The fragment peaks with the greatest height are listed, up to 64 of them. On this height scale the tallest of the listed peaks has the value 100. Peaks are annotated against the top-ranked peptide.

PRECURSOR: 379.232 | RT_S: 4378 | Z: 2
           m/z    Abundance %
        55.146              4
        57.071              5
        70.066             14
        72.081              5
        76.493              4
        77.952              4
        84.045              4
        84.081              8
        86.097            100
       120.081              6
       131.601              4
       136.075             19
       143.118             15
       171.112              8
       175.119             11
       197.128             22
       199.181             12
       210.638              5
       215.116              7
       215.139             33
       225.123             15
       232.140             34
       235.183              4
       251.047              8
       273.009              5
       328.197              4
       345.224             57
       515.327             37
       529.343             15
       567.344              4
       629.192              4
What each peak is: y1 175.119; y2 232.140; y3 345.224; y5 515.327; y2-NH3 215.116; y3-NH3 328.197; b2-H2O 225.123; a2 215.139; int LG-CO 143.118; int LG 171.112; imm E-H2O 84.045; imm L/I 86.097
Peptide call: ELGLLGR - very strong, 98%
Chemical formula: C33H60N10O10; Calculated monoisotopic mass: 756.4494 Da; Matched intensity: 68%; Source protein: tRNA uridine(34) hydroxylase (trhO, A0ABN3ZL41); Protein positions: 32-38; Order not fixed by the main ion series: E1-L2, G3-L4

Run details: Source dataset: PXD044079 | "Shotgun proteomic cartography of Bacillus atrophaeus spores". Derived from Bacillus atrophaeus ATCC 9372. Conditions of this sample: strain: ATCC 9372; material: spores; extract: SDS-PAGE single band, trypsin digest. Protease for the digest: trypsin. The instrument in this experiment was Q Exactive HF.